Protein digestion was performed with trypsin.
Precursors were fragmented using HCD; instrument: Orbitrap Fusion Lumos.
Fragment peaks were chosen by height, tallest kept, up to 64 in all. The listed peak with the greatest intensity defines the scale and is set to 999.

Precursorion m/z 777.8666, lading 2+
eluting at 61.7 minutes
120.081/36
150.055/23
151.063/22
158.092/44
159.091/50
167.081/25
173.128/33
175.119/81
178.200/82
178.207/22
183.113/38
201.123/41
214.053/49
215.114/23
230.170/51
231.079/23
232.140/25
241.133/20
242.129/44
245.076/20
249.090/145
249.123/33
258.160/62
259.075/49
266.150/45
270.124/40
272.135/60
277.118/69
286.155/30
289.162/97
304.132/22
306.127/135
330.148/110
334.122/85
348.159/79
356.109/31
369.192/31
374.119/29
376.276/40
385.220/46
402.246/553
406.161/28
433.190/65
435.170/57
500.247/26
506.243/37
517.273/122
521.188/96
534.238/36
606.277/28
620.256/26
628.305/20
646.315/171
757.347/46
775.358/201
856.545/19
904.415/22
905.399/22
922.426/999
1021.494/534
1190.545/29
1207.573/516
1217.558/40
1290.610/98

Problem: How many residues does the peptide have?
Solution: 13 residues in total.

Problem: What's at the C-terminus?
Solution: R, arginine.

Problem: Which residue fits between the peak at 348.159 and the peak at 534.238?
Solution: Measured gap 186.079 versus residue mass 186.079: a match to tryptophan (W).

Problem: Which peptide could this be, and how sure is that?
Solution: VTM(+15.99)WVFEEDIGGR (very high, 99%)

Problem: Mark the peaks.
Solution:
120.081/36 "immonium F"
150.055/23 "?"
151.063/22 "?"
158.092/44 "y1-NH3"
159.091/50 "immonium W"
167.081/25 "?"
173.128/33 "a2"
175.119/81 "y1"
178.200/82 "?"
178.207/22 "?"
183.113/38 "b2-H2O"
201.123/41 "b2"
214.053/49 "?"
215.114/23 "y2-NH3"
230.170/51 "?"
231.079/23 "internal-TM(+15.99)-H2O"
232.140/25 "y2"
241.133/20 "?"
242.129/44 "?"
245.076/20 "internal-ED"
249.090/145 "internal-TM(+15.99)"
249.123/33 "internal-FE-CO"
258.160/62 "internal-WV-CO"
259.075/49 "?"
266.150/45 "?"
270.124/40 "?"
272.135/60 "y3-NH3"
277.118/69 "internal-FE"
286.155/30 "internal-WV"
289.162/97 "y3"
304.132/22 "?"
306.127/135 "internal-M(+15.99)W-CO"
330.148/110 "b3-H2O"
334.122/85 "internal-M(+15.99)W"
348.159/79 "b3"
356.109/31 "internal-EED-H2O"
369.192/31 "?"
374.119/29 "internal-EED"
376.276/40 "?"
385.220/46 "y4-NH3"
402.246/553 "y4"
406.161/28 "internal-FEE"
433.190/65 "internal-M(+15.99)WV"
435.170/57 "internal-TM(+15.99)W"
500.247/26 "y5-NH3"
506.243/37 "a4"
517.273/122 "y5"
521.188/96 "internal-FEED"
534.238/36 "b4"
606.277/28 "?"
620.256/26 "?"
628.305/20 "y6-H2O"
646.315/171 "y6"
757.347/46 "y7-H2O"
775.358/201 "y7"
856.545/19 "?"
904.415/22 "y8-H2O"
905.399/22 "y8-NH3"
922.426/999 "y8"
1021.494/534 "y9"
1190.545/29 "y10-NH3"
1207.573/516 "y10"
1217.558/40 "?"
1290.610/98 "y11-CH4SO"

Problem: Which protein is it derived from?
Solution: Glycerol-3-phosphate dehydrogenase [NAD(+)], cytoplasmic (Gpd1, P13707), residues 36 to 48.

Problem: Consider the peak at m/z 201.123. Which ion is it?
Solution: m/z 201.123 is identified as b2, representing the first 2 residues (VT), charge 1+.

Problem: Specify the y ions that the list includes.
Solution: y1, y2, y3, y4, y5, y6, y7, y8, y9 and y10.

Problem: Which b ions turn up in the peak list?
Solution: b2, b3 and b4.